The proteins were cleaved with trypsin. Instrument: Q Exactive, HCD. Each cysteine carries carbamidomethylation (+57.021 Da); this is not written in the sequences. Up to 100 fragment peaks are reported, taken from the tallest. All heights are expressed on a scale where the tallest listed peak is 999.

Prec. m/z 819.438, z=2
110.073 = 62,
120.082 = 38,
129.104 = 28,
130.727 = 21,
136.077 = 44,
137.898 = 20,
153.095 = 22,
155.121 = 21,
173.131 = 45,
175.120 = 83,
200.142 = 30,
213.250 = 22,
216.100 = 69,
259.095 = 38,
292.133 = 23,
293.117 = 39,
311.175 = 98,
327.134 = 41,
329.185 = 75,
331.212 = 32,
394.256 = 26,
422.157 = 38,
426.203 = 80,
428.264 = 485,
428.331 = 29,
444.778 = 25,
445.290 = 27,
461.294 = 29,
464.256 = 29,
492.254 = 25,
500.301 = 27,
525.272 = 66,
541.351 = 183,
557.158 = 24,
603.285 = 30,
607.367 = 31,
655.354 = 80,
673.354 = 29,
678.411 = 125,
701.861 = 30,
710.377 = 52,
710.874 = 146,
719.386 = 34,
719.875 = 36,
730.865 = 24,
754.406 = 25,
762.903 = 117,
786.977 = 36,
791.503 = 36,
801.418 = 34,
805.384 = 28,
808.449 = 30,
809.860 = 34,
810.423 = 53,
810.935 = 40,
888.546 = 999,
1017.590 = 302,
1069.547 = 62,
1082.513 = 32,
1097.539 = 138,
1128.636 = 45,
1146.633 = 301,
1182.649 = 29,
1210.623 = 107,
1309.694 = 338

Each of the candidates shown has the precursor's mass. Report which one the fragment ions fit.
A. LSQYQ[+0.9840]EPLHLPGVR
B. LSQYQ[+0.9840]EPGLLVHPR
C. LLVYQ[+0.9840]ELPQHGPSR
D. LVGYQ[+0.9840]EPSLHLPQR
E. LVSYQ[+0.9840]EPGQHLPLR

The answer is A.

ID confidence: almost certain
Assigned peaks: 888.546 = y8 | 428.264 = y4 | 1309.694 = y11 | 1017.590 = y9 | 1146.633 = y10 | 541.351 = y5 | 710.874 = y12-NH3++ | 1097.539 = b9 | 678.411 = y6 | 762.903 = y13++ | 1210.623 = b10 | 311.175 = b3-H2O | 175.120 = y1 | 655.354 = y11++ | 329.185 = b3 | 216.100 = internal SQ | 110.073 = imm(H) | 1069.547 = a9 | 710.377 = y12-H2O++ | 173.131 = a2 | 1128.636 = y10-H2O | 136.077 = imm(Y) | 810.935 = precursor-NH3++ | 293.117 = internal YQ[+0.9840] | 259.095 = internal Q[+0.9840]E | 422.157 = internal YQ[+0.9840]E | 791.503 = y7 | 719.386 = y12++ | 331.212 = y3 | 603.285 = b5-H2O | 461.294 = internal PLHL | 464.256 = a4 | 500.301 = y9-H2O++ | 444.778 = y8++ | 492.254 = b4 | 292.133 = internal QY